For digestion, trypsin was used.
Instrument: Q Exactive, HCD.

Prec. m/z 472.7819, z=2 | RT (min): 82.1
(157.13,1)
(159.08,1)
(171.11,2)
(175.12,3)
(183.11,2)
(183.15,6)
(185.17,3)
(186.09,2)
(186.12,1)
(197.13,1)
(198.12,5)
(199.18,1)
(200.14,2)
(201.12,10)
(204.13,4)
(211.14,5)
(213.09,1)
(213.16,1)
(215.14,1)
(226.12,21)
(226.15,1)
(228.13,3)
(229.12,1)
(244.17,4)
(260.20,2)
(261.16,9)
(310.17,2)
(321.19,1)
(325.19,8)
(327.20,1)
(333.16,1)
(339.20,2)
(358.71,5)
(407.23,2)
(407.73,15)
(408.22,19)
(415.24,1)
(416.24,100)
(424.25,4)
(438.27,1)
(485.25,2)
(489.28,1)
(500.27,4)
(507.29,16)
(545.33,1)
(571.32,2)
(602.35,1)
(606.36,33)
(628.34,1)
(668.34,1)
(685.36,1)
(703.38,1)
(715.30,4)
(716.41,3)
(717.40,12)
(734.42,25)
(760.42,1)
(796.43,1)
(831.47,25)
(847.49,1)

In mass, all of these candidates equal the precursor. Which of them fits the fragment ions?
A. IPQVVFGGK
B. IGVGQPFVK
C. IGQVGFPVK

Candidate A: IPQVVFGGK. b and y ions matched: 11 for A, 4 for B and 3 for C.

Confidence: 0.99
Fragment ions: 204.13 -> y2, 261.16 -> y3, 408.22 -> y4, 507.29 -> y5, 606.36 -> y6, 734.42 -> y7, 831.47 -> y8, 416.24 -> y8++, 211.14 -> b2, 339.20 -> b3, 438.27 -> b4, 186.12 -> y2-H2O, 407.73 -> y8-NH3++, 321.19 -> b3-H2O, 183.15 -> a2, 198.12 -> internal PQ-CO, 200.14 -> internal QV-CO, 226.12 -> internal PQ, 228.13 -> internal QV, 325.19 -> internal PQV, 327.20 -> internal QVV, 424.25 -> internal PQVV, 571.32 -> internal PQVVF, 628.34 -> internal PQVVFG